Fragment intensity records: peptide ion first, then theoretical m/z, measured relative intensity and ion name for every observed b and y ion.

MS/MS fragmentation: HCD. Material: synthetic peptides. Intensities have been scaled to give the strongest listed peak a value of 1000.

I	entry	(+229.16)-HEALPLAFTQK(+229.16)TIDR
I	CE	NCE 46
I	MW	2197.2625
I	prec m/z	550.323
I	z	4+
       idx         mz  abundance assignment
-------------------------------------------
         1    175.119        520        y1+
         2    184.118        110       b1++
         3    248.639        460       b2++
         4    284.158        410       b3++
         5    290.146         50        y2+
         6    340.700         50       b4++
         7    367.229        840        b1+
         8    389.226         40       b5++
         9    403.230         40        y3+
        10    431.271         30       y5++
        11    495.301         60       y6++
        12    496.272        980        b2+
        13    504.278         60        y4+
        14    567.309       1000        b3+
        15    619.359        120       y8++
        16    654.877        240       y9++
        17    680.393        310        b4+
        18    711.419        100      y10++
        19    759.946         60      y11++
        20    861.536         20        y5+
        21    916.528         30      y14++
        22   1090.642         30        y7+
        23   1308.747         20        y9+

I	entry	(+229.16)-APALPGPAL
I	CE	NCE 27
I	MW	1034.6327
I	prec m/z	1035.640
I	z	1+
       idx         mz  abundance assignment
-------------------------------------------
         1    300.192         30        y3+
         2    301.207        110        b1+
         3    357.213         10        y4+
         4    398.260         10        b2+
         5    454.266        380        y5+
         6    469.297        130        b3+
         7    567.350         50        y6+
         8    582.381       1000        b4+
         9    679.434         20        b5+
        10    735.440        200        y8+
        11    736.456         70        b6+
        12    904.545         40        b8+

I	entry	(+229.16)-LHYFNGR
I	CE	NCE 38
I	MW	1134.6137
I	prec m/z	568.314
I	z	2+
       idx         mz  abundance assignment
-------------------------------------------
         1    175.119        550        y1+
         2    232.140        120        y2+
         3    343.254        850        b1+
         4    346.183         80        y3+
         5    397.191        200       y6++
         6    452.748         80       b5++
         7    480.313       1000        b2+
         8    493.252        250        y4+
         9    643.377        310        b3+
        10    656.315        450        y5+
        11    790.445        100        b4+
        12    793.374        750        y6+
        13    904.488         80        b5+
        14    961.509        180        b6+

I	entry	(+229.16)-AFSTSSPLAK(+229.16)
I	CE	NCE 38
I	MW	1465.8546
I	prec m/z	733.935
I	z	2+
       idx         mz  abundance assignment
-------------------------------------------
         1    301.207        890        b1+
         2    376.276        730        y1+
         3    447.313        540        y2+
         4    448.276        490        b2+
         5    535.308        340        b3+
         6    560.397         70        y3+
         7    636.355        280        b4+
         8    657.450       1000        y4+
         9    723.387        350        b5+
        10    744.482        250        y5+
        11    810.419        440        b6+
        12    831.514        230        y6+
        13    932.561        150        y7+
        14   1019.593        210        y8+
        15   1020.556        240        b8+
        16   1091.593        120        b9+
        17   1166.662        130        y9+

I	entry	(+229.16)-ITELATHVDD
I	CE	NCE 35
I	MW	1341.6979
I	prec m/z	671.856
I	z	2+
       idx         mz  abundance assignment
-------------------------------------------
         1    134.045         10        y1+
         2    249.072         60        y2+
         3    343.254        150        b1+
         4    348.140         30        y3+
         5    444.302         60        b2+
         6    485.199        140        y4+
         7    498.290        440       b7++
         8    547.824         90       b8++
         9    573.345        300        b3+
        10    586.247         50        y5+
        11    605.337        220       b9++
        12    686.429        390        b4+
        13    757.466        650        b5+
        14    858.513       1000        b6+
        15    995.572         10        b7+

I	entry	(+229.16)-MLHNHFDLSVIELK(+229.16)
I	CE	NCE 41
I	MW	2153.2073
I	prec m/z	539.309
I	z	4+
       idx         mz  abundance assignment
-------------------------------------------
         1    245.184         20       y2++
         2    306.180         40       b3++
         3    361.211         80        b1+
         4    363.202         80       b4++
         5    366.247         10       y4++
         6    375.522         50      b7+++
         7    376.276        950        y1+
         8    431.731        390       b5++
         9    474.295        120        b2+
        10    489.360        660        y2+
        11    505.266        180       b6++
        12    562.779       1000       b7++
        13    611.354        180        b3+
        14    618.402        480        y3+
        15    619.321        140       b8++
        16    662.837        130       b9++
        17    712.371         20      b10++
        18    725.397        310        b4+
        19    731.486         60        y4+
        20    862.456         60        b5+

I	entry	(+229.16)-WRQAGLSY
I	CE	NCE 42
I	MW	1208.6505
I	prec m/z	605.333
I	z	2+
       idx         mz  abundance assignment
-------------------------------------------
         1    182.081       1000        y1+
         2    269.113        508        y2+
         3    386.227        102       b4++
         4    414.738        525       b5++
         5    416.250        339        b1+
         6    471.280        153       b6++
         7    514.796        169       b7++
         8    572.351        458        b2+
         9    700.409         68        b3+
        10    771.446        102        b4+
        11    794.416        203        y7+
        12    828.468        441        b5+

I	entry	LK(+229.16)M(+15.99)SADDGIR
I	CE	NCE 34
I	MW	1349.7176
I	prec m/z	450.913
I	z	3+
       idx         mz  abundance assignment
-------------------------------------------
         1    175.119        270        y1+
         2    236.178         40       b2++
         3    288.203         20        y2+
         4    309.696        260       b3++
         5    345.224        500        y3+
         6    440.695         40       y8++
         7    446.244         10       b6++
         8    460.251        400        y4+
         9    471.349       1000        b2+
        10    575.278        580        y5+
        11    619.324        190       y9++
        12    646.315        400        y6+
        13    733.348        510        y7+
        14    880.383         30        y8+

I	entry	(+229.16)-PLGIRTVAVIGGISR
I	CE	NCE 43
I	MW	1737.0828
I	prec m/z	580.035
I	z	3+
       idx         mz  abundance assignment
-------------------------------------------
         1    175.119       1000        y1+
         2    262.151        120        y2+
         3    375.235         30        y3+
         4    383.760        270       b5++
         5    432.257        140        y4+
         6    434.284         60       b6++
         7    440.307        230        b2+
         8    483.819        100       b7++
         9    489.278        620        y5+
        10    497.328        550        b3+
        11    519.337        350       b8++
        12    564.846         30      y11++
        13    568.871        470       b9++
        14    602.362        460        y6+
        15    610.413        270        b4+
        16    621.388         30      y12++
        17    625.413        120      b10++
        18    649.899         90      y13++
        19    653.924        240      b11++
        20    682.435        510      b12++
        21    701.430        270        y7+
        22    706.441         50      y14++
        23    738.977         50      b13++
        24    772.468        390        y8+
        25    782.493        230      b14++
        26    871.536        150        y9+
        27    972.584        200       y10+
        28   1037.667         50        b8+
        29   1136.735         30        b9+
        30   1363.862         50       b12+

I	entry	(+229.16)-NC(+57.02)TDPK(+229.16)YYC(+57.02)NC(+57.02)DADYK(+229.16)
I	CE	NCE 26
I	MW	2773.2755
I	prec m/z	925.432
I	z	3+
       idx         mz  abundance assignment
-------------------------------------------
         1    344.213        100        b1+
         2    376.276        230        y1+
         3    504.244         50        b2+
         4    539.339        490        y2+
         5    587.818         70       b6++
         6    605.291         30        b3+
         7    654.366         70        y3+
         8    669.350         80       b7++
         9    720.318       1000        b4+
        10    725.403        190        y4+
        11    750.881         50       b8++
        12    830.897         40       b9++
        13    840.430         60        y5+
        14    887.918         70      b10++
        15    979.463         30      y11++
        16   1000.461         70        y6+
        17   1025.447        140      b12++
        18   1027.990        720      y12++
        19   1085.503         30      y13++
        20   1114.504         80        y7+
        21   1118.479        190      b14++
        22   1274.534         80        y8+
        23   1437.598         70        y9+
        24   1600.661         40       y10+

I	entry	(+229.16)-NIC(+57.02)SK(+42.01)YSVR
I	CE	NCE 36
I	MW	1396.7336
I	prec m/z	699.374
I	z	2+
       idx         mz  abundance assignment
-------------------------------------------
         1    175.119       1000        y1+
         2    274.187        120        y2+
         3    344.213        800        b1+
         4    361.219        140        y3+
         5    457.297        370        b2+
         6    524.283        140        y4+
         7    562.784         80       b7++
         8    617.328        340        b3+
         9    694.388        170        y5+
        10    704.360        360        b4+
        11    781.420        270        y6+
        12    874.465        900        b5+
        13    941.451        600        y7+
        14   1037.529        340        b6+
        15   1054.535        460        y8+
        16   1124.561        270        b7+

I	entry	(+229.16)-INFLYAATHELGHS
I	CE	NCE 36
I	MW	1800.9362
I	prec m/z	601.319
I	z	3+
       idx         mz  abundance assignment
-------------------------------------------
         1    207.111         30       y4++
         2    243.109        110        y2+
         3    300.130         70        y3+
         4    340.162        120       y6++
         5    343.254        100        b1+
         6    390.685         70       y7++
         7    413.214        120        y4+
         8    426.204         50       y8++
         9    457.297        480        b2+
        10    461.723         60       y9++
        11    542.257        120        y5+
        12    543.254         30      y10++
        13    604.366       1000        b3+
        14    630.851         80       b9++
        15    679.316        170        y6+
        16    695.372        160      b10++
        17    717.450        800        b4+
        18    751.914         50      b11++
        19    780.425        160      b12++
        20    851.401        100        y8+
        21    880.513        250        b5+
        22    922.438        110        y9+
        23    951.550        100        b6+
        24   1022.587         60        b7+
        25   1085.501         70       y10+
        26   1123.635         60        b8+